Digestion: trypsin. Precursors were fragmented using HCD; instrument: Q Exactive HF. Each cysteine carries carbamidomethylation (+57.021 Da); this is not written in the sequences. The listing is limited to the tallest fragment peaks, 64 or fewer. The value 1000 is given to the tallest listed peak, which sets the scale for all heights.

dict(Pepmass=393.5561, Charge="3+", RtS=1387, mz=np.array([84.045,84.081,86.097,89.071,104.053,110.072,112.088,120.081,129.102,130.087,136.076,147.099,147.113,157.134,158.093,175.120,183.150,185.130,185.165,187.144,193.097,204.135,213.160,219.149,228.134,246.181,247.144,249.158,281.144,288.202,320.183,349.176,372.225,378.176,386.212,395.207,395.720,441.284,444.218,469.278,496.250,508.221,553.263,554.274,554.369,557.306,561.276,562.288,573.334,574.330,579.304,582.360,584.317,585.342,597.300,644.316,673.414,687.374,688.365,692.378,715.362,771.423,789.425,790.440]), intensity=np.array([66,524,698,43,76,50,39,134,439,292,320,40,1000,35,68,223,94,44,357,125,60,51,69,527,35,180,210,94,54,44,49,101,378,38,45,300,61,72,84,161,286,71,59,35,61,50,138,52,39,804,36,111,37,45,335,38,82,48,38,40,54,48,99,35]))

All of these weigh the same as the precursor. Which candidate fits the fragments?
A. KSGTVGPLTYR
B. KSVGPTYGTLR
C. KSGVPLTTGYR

Candidate C: KSGVPLTTGYR.

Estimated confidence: 99%
Interpreted peaks: 86.097 = immonium L/I; 84.081 = immonium K-NH3; 372.225 = b4; 597.300 = y5; 136.076 = immonium Y; 395.207 = y3; 496.250 = y4; 175.120 = y1; 469.278 = b5; 582.360 = b6; 789.425 = y7-H2O; 441.284 = a5; 158.093 = y1-NH3; 554.369 = a6; 692.378 = y6-H2O; 112.088 = immonium R-NH3; 378.176 = y3-NH3